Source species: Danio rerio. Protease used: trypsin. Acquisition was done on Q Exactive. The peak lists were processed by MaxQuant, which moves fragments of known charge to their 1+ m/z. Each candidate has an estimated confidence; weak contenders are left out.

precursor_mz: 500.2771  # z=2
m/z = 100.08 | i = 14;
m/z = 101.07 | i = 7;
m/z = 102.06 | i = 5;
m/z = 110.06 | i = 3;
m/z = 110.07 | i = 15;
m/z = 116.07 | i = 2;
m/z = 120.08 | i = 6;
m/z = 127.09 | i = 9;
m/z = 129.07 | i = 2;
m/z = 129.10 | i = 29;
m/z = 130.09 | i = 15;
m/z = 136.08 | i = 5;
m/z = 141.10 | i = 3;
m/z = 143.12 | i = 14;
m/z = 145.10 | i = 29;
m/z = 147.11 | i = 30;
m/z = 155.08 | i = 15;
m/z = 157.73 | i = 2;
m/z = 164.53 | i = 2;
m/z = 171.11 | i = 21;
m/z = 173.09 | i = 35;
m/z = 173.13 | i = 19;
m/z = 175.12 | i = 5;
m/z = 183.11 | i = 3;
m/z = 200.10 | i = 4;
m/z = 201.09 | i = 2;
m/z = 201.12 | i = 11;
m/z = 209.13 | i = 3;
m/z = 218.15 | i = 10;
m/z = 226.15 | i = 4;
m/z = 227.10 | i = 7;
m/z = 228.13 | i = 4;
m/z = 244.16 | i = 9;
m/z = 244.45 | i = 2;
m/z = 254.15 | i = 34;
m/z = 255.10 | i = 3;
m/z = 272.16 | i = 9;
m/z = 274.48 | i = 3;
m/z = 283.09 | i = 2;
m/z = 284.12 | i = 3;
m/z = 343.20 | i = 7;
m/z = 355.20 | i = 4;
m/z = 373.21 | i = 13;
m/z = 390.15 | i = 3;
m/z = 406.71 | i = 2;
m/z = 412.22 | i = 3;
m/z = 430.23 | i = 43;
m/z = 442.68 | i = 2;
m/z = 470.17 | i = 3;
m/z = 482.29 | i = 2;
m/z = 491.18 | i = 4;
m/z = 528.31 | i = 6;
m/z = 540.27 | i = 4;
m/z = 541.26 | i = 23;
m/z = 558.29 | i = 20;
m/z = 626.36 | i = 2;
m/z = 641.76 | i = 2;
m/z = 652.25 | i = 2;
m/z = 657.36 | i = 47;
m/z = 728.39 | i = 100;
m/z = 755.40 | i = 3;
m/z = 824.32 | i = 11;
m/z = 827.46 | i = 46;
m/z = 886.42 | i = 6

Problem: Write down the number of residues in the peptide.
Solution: Its length is 10 residues.

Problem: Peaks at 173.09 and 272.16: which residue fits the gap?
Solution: The peaks are 99.07 apart, matching valine (V) with residue mass 99.07.

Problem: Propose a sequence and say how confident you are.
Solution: {"ATVAVQGPEK": "very strong"}

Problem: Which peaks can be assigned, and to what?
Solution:
mz,ion
728.39,y7
657.36,y6
827.46,y8
430.23,y4
173.09,b2
254.15,b3-H2O
147.11,y1
145.10,a2
129.10,y1-H2O
541.26,y5-NH3
171.11,int VA
558.29,y5
173.13,int TV-CO
130.09,y1-NH3
155.08,b2-H2O
143.12,int VA-CO
373.21,y3
201.12,int TV
272.16,b3
244.16,a3
343.20,b4
227.10,int PE
101.07,immonium Q
102.06,immonium E
355.20,y3-H2O
540.27,y5-H2O
228.13,int VQ
183.11,int TV-H2O
284.12,int GPE
412.22,y4-H2O

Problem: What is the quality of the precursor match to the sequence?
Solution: The calculated m/z comes out at 500.2771, for an error of 0.0 ppm.